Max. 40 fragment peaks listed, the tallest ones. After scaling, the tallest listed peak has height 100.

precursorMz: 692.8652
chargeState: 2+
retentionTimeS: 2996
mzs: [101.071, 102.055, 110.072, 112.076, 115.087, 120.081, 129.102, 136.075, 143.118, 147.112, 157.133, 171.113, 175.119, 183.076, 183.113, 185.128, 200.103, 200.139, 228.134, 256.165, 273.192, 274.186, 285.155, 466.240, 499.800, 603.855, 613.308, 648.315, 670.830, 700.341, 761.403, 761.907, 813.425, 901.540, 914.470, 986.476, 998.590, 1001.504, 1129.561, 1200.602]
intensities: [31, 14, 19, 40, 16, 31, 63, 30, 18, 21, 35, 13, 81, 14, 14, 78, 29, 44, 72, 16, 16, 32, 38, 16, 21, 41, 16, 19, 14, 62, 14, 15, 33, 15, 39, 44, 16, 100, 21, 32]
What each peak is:
175.119 y1
466.240 y3
613.308 y4
700.341 y5
813.425 y6
914.470 y7
1001.504 y8
1129.561 y9
1200.602 y10
185.128 b2
256.165 b3
157.133 a2
200.103 internal AQ
101.071 Imm-Q
120.081 Imm-F
136.075 Imm-Y
Suggested sequence: LAAQSTLSFYQR 99%
Modified residues: none | Molecular formula: C62H97N17O19 | Theoretical neutral mass: 1383.7147 Da | Mass error: +0.9 ppm | Share of listed intensity explained: 51% | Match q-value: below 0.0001 | Protein match: Thyroglobulin (TG, P01266) | Residues: 996-1007 | Protein's organism: Homo sapiens | Order taken from the database: L1-A2, Y10-Q11

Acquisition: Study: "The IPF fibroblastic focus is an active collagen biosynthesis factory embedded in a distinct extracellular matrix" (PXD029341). Derived from Homo sapiens. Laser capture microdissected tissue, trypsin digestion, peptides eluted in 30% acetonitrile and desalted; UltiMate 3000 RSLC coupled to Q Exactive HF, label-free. Experimental condition: material: lung tissue, laser capture microdissected; clinical group: non-fibrotic control. Protease: trypsin. Fragmentation by HCD; spectra measured on Q Exactive HF.